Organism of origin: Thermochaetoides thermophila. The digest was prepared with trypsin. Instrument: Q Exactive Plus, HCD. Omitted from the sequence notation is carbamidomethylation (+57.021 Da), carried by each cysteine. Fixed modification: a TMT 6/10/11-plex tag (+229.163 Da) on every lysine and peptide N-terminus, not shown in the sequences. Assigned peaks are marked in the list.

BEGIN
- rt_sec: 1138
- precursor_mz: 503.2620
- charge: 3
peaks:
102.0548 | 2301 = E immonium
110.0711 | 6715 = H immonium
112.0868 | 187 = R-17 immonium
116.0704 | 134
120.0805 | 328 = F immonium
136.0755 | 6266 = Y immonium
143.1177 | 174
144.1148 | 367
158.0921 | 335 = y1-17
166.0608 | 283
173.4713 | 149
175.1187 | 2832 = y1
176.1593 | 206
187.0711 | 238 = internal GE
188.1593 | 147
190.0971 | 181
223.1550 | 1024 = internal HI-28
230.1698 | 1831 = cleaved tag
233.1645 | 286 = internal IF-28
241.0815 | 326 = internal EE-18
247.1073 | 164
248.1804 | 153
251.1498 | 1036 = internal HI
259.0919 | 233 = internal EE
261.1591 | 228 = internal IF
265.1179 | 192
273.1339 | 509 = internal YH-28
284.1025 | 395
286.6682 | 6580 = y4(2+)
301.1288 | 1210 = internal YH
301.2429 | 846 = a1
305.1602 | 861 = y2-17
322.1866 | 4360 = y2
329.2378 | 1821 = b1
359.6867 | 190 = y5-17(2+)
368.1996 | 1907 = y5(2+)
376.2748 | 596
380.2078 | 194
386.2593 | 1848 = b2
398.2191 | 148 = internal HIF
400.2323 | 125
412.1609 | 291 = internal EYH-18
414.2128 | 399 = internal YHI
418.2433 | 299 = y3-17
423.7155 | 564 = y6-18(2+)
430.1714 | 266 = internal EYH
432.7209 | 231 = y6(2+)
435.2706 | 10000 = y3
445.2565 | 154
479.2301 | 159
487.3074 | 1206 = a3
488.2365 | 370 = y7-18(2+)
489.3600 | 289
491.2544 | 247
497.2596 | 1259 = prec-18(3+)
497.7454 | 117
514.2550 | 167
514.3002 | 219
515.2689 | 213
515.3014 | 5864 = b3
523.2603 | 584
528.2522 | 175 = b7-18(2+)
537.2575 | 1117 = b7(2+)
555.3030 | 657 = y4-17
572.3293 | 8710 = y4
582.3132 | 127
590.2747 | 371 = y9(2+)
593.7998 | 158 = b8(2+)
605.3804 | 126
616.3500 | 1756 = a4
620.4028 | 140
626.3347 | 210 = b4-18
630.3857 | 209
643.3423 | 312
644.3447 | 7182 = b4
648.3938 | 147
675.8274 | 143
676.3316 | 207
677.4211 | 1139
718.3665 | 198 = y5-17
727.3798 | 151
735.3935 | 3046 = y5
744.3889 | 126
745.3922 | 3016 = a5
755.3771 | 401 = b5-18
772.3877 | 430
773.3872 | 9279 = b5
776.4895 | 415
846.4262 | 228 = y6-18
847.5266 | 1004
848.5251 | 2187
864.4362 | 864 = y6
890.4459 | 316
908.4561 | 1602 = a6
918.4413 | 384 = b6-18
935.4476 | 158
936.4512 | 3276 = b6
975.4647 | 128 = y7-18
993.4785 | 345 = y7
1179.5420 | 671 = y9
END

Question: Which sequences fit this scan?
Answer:
- VGEEEYHIFR | confident, 99%